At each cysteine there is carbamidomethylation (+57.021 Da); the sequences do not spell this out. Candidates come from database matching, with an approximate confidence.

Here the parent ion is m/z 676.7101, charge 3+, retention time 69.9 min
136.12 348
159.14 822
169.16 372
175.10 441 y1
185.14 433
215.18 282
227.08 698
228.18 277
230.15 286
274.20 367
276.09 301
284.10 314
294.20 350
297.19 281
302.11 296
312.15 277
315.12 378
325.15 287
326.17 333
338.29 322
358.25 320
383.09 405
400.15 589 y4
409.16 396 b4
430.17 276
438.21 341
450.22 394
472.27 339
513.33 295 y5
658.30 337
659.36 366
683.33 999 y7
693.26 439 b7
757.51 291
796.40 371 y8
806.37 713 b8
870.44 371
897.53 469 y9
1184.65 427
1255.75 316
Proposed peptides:
1. HAEAQVGLPEVTLGLLPGAR	near certain
Molecular formula: C90H150N26O27 | Precursor error: -3.9 ppm | Intensity explained: 30% | Taxon: Homo sapiens | Measured neutral mass: 2027.108 Da | Specificity: one end was not made by the enzyme

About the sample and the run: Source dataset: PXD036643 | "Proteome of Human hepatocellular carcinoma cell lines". Taxonomy: Homo sapiens. Sample details: run type: fraction series; strain: HCCLM3; material: cultured cells; health: hepatocellular carcinoma; medium: DMEM with 10% fetal bovine serum; extract: whole-cell lysate tryptic peptides, high-pH reversed-phase fractionated; fraction: 6. Protein digestion was performed with trypsin. Instrument: Q Exactive HF, HCD. Expect fragment mass errors of up to 0.5 m/z.